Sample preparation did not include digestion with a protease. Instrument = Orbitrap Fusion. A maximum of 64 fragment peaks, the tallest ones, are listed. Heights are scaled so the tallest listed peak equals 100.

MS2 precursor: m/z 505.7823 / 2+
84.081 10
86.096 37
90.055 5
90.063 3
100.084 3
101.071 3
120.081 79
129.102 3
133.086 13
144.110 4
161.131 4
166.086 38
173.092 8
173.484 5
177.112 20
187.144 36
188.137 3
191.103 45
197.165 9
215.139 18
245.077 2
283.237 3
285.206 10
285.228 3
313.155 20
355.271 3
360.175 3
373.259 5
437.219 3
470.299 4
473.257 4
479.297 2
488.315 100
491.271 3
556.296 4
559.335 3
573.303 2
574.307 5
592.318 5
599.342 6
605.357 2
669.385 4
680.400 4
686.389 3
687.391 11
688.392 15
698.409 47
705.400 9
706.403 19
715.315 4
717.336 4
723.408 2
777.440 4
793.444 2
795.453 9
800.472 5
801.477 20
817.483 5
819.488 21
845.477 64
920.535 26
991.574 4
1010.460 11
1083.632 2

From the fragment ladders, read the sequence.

The neutral mass is 1009.550 Da for the 2+ precursor at m/z 505.7823.

Reading from the N-terminal end, the b series starts at a proton (1.007):
b? 355.271: +354.264 = a gap (residues unknown)
b? 470.299: +115.028 = D
b? 599.342: +129.043 = E
b? 698.409: +99.067 = V
b? 845.477: +147.068 = F
Between the last b ion and the whole peptide (MH+ - H2O): 147.07 = F

What the steps support is (354.264 Da)DEVFF; they leave the rest open.

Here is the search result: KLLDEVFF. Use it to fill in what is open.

354.264 Da is KLL, whose residues add up to 354.263.
The whole peptide comes to 1009.548 Da, against 1009.550 measured.

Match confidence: near certain
Explained peaks: imm F = 120.081; b7 = 845.477; b6 = 698.409; y1 = 166.086; imm L/I = 86.096; y2 = 313.155; imm K-NH3 = 84.081; b5 = 599.342; a7 = 817.483; b4 = 470.299; b6-H2O = 680.400; b3 = 355.271